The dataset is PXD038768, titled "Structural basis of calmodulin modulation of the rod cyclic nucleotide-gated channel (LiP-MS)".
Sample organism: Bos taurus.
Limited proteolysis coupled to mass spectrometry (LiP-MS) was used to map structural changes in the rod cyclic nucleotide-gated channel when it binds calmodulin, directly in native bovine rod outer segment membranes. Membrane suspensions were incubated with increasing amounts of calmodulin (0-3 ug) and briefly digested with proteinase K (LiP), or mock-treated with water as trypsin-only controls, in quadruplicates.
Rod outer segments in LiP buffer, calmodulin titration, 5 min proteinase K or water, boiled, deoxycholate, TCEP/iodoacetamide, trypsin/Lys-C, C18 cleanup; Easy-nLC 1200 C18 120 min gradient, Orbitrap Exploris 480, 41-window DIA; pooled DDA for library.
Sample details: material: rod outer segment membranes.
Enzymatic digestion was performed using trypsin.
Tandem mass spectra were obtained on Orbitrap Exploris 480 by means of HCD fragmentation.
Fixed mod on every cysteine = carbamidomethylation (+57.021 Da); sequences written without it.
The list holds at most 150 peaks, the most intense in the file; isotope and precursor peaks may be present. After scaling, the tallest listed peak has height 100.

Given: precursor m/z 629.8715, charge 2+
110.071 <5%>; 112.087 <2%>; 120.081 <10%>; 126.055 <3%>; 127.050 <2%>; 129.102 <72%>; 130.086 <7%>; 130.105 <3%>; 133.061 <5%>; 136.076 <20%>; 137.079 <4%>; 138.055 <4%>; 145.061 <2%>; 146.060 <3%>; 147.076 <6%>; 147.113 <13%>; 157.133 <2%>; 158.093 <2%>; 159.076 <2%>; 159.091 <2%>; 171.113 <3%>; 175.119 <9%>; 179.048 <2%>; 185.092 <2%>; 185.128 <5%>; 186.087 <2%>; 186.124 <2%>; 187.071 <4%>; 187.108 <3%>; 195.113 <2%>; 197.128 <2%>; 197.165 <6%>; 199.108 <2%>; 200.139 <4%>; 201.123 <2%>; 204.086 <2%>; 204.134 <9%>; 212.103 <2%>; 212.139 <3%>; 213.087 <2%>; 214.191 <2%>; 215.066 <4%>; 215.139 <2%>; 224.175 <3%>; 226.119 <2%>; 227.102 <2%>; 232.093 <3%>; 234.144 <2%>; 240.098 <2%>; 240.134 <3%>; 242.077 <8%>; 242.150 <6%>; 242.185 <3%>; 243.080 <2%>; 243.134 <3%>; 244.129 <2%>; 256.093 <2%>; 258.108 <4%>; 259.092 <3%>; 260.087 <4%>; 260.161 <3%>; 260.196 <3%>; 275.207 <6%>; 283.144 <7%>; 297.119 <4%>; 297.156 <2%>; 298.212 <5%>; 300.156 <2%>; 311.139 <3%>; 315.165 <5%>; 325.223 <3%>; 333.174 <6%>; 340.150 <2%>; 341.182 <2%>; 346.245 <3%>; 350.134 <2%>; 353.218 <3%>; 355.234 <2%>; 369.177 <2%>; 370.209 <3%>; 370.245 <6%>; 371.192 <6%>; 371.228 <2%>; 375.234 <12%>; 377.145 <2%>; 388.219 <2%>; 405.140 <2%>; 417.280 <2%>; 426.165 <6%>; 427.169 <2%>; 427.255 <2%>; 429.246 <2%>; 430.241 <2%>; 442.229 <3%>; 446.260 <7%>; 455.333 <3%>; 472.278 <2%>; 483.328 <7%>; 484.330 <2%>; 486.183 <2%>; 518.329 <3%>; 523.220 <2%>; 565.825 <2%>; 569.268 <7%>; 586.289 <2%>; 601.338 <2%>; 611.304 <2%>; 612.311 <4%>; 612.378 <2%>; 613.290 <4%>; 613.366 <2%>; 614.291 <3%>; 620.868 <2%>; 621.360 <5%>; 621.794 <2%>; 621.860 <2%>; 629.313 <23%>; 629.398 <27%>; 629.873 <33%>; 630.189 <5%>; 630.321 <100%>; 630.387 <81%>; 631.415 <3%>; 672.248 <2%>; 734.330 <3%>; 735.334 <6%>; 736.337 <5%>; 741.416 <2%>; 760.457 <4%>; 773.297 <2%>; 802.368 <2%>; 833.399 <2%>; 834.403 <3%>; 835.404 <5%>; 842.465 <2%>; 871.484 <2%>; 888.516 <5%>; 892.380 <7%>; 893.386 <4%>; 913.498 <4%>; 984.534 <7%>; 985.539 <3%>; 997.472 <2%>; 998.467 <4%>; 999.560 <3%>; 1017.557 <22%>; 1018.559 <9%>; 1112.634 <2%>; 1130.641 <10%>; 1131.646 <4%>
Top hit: KIEQELTAAKK
How sure: confident, 99%
Theoretical neutral mass: 1257.7293 Da | Intensity explained: 29% | Bond coverage: 9 of 10 | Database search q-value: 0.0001 | Observed mass: 1257.728 Da
Fragment assignments: 129.102 = y1-H2O, 130.086 = y1-NH3, 130.105 = y1-H2O 13C, 147.113 = y1, 214.191 = a2, 224.175 = b2-H2O, 226.119 = int(TAA-H2O), 242.185 = b2, 244.129 = int(TAA), 275.207 = y2, 346.245 = y3, 353.218 = b3-H2O, 371.192 = int(IEQ), 371.228 = b3, 417.280 = y4, 518.329 = y5, 565.825 = y10^2+, 611.304 = b5-NH3, 620.868 = prec-H2O^2+, 621.360 = prec-NH3^2+, 621.860 = prec-NH3^2+ 13C, 629.873 = prec^2+, 741.416 = b6, 760.457 = y7, 842.465 = b7, 871.484 = y8-NH3, 888.516 = y8, 913.498 = b8, 984.534 = b9, 985.539 = b9 13C, 1017.557 = y9, 1018.559 = y9 13C, 1112.634 = b10, 1130.641 = y10, 1131.646 = y10 13C